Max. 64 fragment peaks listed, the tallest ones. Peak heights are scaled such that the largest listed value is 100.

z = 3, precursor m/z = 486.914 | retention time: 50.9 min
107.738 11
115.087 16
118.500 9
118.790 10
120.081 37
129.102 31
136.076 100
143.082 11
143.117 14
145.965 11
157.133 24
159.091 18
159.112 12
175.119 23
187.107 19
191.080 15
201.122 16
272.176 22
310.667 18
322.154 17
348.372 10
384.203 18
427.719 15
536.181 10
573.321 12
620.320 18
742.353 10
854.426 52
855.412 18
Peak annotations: {"115.087": "a2", "120.081": "imm. F", "136.076": "imm. Y", "143.082": "b2", "159.091": "imm. W", "175.119": "y1", "201.122": "int(IS)", "272.176": "y2", "310.667": "y6^2", "384.203": "y7^2", "427.719": "y8^2", "620.320": "y6", "854.426": "y8"}
Proposed peptide: AAYWISFGPHGPR, 99%
Modified residues: none | Chemical formula: C70H95N19O16 | Share of listed intensity explained: 61% | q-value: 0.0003 | Protein match: Cytochrome c oxidase polypeptide V (ASPBRDRAFT_36349, A0A1L9V022)

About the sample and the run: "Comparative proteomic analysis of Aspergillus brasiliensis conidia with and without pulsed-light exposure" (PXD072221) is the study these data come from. The sample analysed here came from Aspergillus brasiliensis CBS 101740. Sample details: strain: CBS 101740; material: conidia; treatment: pulsed light; dose: 1.24 J/cm2. Enzyme used for proteolysis: trypsin. The instrument was Q Exactive HF.